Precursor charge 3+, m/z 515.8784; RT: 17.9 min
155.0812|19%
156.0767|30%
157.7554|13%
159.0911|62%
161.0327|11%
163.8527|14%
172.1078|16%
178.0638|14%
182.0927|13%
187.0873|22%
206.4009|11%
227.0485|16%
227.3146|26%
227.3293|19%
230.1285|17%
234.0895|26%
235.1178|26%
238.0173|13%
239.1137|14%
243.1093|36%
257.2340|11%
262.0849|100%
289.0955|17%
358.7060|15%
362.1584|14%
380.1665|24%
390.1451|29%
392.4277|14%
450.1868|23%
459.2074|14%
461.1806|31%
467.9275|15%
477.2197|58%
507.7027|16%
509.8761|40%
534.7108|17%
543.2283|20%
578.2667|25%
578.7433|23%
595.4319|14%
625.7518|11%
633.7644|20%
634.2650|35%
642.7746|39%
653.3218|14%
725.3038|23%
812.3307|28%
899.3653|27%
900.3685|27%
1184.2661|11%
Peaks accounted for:
156.0767 → y(1)
243.1093 → y(2)
380.1665 → y(3)
477.2197 → y(4)
239.1137 → y(4)^2
578.2667 → y(5)
725.3038 → y(6)
812.3307 → y(7)
899.3653 → y(8)
450.1868 → y(8)^2
543.2283 → y(9)^2
578.7433 → y(10)^2
642.7746 → y(11)^2
262.0849 → b(2)
390.1451 → b(3)
461.1806 → b(4)
362.1584 → y(3)-18
459.2074 → y(4)-18
633.7644 → y(11)-18^2
634.2650 → y(11)-17^2
234.0895 → a(2)
509.8761 → p-18^3
235.1178 → int(PH)
289.0955 → int(C[Carbamidomethyl]Q)
159.0911 → Imm-W
900.3685 → y(8)+i
Match: TC[Carbamidomethyl]QAWSSM[Oxidation]TPHSH
Confidence: 99%
PTMs: carbamidomethylation on C2 and oxidation on M8
Chemical formula: C63H92N20O22S2
Monoisotopic mass: 1544.6136 Da
Error: -0.2 ppm
Precursor neutral mass: 1544.613 Da
Order not shown by the fragments: T1-C2

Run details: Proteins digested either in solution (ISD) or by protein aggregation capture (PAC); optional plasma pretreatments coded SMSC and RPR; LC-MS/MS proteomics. Sample details: material: plasma. Digested with trypsin. Precursor fragmentation: HCD.